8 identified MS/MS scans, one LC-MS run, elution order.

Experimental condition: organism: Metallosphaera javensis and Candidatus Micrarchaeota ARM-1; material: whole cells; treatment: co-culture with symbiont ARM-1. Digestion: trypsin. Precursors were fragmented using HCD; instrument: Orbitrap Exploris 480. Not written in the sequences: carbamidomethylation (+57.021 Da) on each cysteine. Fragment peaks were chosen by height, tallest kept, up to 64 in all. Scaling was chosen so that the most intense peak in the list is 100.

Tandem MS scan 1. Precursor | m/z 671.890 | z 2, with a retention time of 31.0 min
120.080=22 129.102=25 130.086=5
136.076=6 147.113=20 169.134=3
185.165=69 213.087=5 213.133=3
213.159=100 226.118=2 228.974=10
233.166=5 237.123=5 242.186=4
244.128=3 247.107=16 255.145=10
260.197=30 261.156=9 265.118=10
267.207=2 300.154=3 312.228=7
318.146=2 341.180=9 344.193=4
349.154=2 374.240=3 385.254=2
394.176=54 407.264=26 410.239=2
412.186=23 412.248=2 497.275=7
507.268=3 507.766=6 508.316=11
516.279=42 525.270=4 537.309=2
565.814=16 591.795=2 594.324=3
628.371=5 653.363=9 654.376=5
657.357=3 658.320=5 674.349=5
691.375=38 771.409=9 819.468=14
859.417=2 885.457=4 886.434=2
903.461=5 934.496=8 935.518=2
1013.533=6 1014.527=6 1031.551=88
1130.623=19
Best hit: VIVPDKPGYLNK
Confidence: 99%
Explained intensity: 63%
Fragment matches: y1-H2O (129.102), y1-NH3 (130.086), immonium Y (136.076), y1 (147.113), a2 (185.165), internal PD (213.087), b2 (213.159), y2-NH3 (244.128), y2 (261.156), b3 (312.228), internal PGY (318.146), internal PDK (341.180), y3 (374.240), y7^2 (410.239), y9-H2O^2 (507.268), y9-NH3^2 (507.766), y9^2 (516.279), y4 (537.309), y10^2 (565.814), y5 (594.324), internal PDKPGY (658.320), y6-NH3 (674.349), y6 (691.375), y7 (819.468), y8 (934.496), y9-H2O (1013.533), y9-NH3 (1014.527), y9 (1031.551), y10 (1130.623)

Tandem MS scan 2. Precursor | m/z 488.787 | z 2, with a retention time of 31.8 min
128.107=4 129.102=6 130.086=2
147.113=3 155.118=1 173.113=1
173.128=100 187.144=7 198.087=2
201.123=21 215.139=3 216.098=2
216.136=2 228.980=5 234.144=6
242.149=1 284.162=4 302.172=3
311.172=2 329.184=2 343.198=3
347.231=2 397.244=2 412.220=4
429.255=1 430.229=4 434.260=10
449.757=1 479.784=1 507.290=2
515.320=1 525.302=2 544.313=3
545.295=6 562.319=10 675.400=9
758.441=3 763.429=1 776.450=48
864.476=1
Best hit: TVTLQSLSK
Confidence: 99%
Explained intensity: 92%
Fragment matches: y1-H2O (129.102), y1-NH3 (130.086), y1 (147.113), a2 (173.128), internal TL-CO (187.144), internal QS-H2O (198.087), b2 (201.123), internal TL (215.139), internal QS (216.098), y2-H2O (216.136), y2 (234.144), internal LQ (242.149), b3-H2O (284.162), b3 (302.172), internal LQS-H2O (311.172), internal LQS (329.184), internal TLQ (343.198), y3 (347.231), b4-H2O (397.244), y8-H2O^2 (429.255), internal TLQS (430.229), y4 (434.260), parent-H2O^2 (479.784), b5-H2O (525.302), y5-H2O (544.313), y5-NH3 (545.295), y5 (562.319), y6 (675.400), y7-H2O (758.441), y7 (776.450)

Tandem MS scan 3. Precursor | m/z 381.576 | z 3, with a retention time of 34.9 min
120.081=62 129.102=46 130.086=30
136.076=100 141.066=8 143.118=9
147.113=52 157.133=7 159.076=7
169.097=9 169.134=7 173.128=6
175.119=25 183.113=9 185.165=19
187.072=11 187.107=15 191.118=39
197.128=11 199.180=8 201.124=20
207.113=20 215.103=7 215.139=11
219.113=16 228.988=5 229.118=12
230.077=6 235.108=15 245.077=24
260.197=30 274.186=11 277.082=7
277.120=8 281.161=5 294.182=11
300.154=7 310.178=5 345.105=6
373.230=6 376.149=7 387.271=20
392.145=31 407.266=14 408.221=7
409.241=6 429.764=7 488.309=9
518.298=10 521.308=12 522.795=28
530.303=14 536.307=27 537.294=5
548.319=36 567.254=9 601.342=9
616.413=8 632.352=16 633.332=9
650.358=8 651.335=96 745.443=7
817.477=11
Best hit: IVISLKDNIK
Confidence: 90%
Explained intensity: 17%
Fragment matches: y1-H2O (129.102), y1-NH3 (130.086), y1 (147.113), a2 (185.165), y2 (260.197), y7^2 (409.241), y7 (817.477)

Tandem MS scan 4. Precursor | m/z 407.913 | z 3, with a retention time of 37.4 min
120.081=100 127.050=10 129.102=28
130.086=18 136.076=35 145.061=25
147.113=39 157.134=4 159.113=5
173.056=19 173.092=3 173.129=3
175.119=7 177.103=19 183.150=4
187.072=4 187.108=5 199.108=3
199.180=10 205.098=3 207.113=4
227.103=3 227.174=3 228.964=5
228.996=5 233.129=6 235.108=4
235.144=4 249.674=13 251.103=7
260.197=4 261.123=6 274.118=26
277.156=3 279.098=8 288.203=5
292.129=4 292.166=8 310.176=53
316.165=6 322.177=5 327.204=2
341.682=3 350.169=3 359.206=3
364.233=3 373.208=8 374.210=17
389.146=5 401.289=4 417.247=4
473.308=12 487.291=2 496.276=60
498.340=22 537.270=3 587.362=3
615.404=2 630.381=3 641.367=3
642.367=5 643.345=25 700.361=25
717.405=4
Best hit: IPYIYVPTKK
Confidence: 85%
Explained intensity: 21%
Fragment matches: y1-H2O (129.102), y1-NH3 (130.086), immonium Y (136.076), y1 (147.113), a2 (183.150), b3 (374.210), y4 (473.308), b4 (487.291)

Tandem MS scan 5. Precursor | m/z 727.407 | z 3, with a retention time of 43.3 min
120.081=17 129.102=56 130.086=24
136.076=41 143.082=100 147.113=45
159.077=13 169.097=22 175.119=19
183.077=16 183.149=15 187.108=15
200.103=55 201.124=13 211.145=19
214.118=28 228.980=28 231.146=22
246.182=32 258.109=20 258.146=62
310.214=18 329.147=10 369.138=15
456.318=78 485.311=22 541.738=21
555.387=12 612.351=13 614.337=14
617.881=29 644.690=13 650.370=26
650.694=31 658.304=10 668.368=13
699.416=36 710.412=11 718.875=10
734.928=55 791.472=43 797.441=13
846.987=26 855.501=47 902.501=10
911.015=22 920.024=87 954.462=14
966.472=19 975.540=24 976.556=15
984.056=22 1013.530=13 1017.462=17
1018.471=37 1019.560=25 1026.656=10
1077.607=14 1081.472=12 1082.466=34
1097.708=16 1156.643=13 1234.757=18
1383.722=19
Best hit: AAAQEQLAYHATKLEVPLVK
Confidence: 99%
Explained intensity: 60%
Fragment matches: y1-H2O (129.102), y1-NH3 (130.086), immonium Y (136.076), b2 (143.082), y1 (147.113), internal PL-CO (183.149), internal AQ (200.103), internal PL (211.145), b3 (214.118), y2 (246.182), internal QE (258.109), internal VPL (310.214), internal AQE (329.147), y4 (456.318), y5 (555.387), y11^2 (617.881), y12^2 (699.416), y13^2 (734.928), y14^2 (791.472), y15-NH3^2 (846.987), y15^2 (855.501), y16-H2O^2 (911.015), y16^2 (920.024), y17-NH3^2 (975.540), y17^2 (984.056), y18^2 (1019.560), y9 (1026.656), y11 (1234.757)

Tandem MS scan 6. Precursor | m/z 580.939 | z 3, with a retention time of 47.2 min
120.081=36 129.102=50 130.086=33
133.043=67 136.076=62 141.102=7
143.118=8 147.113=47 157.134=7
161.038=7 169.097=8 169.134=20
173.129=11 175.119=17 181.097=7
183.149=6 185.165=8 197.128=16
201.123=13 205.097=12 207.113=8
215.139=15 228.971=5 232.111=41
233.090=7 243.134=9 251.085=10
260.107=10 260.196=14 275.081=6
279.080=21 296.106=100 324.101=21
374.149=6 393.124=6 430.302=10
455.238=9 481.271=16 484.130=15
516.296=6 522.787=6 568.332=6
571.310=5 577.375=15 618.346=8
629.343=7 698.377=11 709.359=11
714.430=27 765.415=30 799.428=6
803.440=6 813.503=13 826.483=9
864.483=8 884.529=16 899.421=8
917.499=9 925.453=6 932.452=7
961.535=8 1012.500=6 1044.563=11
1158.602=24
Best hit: CYCVNCAVHFGLIK
Confidence: 99%
Explained intensity: 64%
Fragment matches: immonium F (120.081), y1-H2O (129.102), y1-NH3 (130.086), a1 (133.043), immonium Y (136.076), y1 (147.113), internal FG (205.097), internal CV-CO (232.111), internal CV (260.107), y2 (260.196), internal NC (275.081), a2 (296.106), b2 (324.101), internal CVN (374.149), y4 (430.302), internal AVHF (455.238), b3 (484.130), y9^2 (522.787), y5 (577.375), y11^2 (629.343), y12^2 (709.359), y6 (714.430), y7 (813.503), y8 (884.529), y9 (1044.563), y10 (1158.602)

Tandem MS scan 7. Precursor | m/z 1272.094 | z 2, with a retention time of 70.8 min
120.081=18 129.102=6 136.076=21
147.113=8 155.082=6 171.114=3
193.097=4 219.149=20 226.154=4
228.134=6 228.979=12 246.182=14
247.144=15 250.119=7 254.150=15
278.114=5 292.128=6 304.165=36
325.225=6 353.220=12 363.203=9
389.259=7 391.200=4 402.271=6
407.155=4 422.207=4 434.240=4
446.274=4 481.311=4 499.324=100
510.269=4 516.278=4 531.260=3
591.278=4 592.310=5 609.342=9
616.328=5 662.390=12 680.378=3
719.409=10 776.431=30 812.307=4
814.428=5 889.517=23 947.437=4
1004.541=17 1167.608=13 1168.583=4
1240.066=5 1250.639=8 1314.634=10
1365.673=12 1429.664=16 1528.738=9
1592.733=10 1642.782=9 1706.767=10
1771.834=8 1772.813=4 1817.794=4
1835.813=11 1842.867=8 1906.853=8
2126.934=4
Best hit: FVGLGYAENYDM(+15.99)YDLGGYPGVVK
Confidence: 99%
Explained intensity: 80%
Fragment matches: immonium F (120.081), y1-H2O (129.102), immonium Y (136.076), y1 (147.113), internal PG (155.082), internal GL (171.114), a2 (219.149), internal GLG (228.134), y2 (246.182), b2 (247.144), internal NY-CO (250.119), internal PGV (254.150), internal NY (278.114), internal GYA (292.128), b3 (304.165), internal PGVV (353.220), internal GLGY (391.200), y4 (402.271), internal ENY (407.155), y5 (499.324), y6 (662.390), y7 (719.409), y8 (776.431), y9 (889.517), y10 (1004.541), y11 (1167.608), y12-CH4SO (1250.639), y12 (1314.634), y13-CH4SO (1365.673), y13 (1429.664), y14-CH4SO (1528.738), y14 (1592.733), y15-CH4SO (1642.782), y15 (1706.767), y16-H2O (1817.794), y16 (1835.813), y17 (1906.853), y19 (2126.934)

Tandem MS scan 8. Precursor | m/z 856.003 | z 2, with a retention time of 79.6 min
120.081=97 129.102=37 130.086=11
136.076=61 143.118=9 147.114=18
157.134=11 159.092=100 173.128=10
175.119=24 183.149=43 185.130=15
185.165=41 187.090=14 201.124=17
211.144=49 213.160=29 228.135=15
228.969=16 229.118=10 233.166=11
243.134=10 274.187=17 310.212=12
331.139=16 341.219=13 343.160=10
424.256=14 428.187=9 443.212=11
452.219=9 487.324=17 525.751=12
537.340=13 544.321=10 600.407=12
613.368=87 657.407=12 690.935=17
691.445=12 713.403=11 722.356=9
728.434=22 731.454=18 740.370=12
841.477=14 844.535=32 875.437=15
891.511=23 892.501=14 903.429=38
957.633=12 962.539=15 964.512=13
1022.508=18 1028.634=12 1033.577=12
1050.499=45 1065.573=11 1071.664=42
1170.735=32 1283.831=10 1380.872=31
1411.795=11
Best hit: SGWPLVNILMLGALVK
Confidence: 99%
Explained intensity: 34%
Fragment matches: y1-H2O (129.102), y1-NH3 (130.086), y1 (147.114), immonium W (159.092), internal PLV (310.212), b3 (331.139), internal NIL (341.219), internal PLVN (424.256), b4 (428.187), y5 (487.324), internal PLVNI (537.340), y6 (600.407), y13^2 (690.935), y7 (731.454), y8 (844.535), y9 (957.633), b9-H2O (962.539), y10 (1071.664), y11 (1170.735), y12 (1283.831), y13 (1380.872)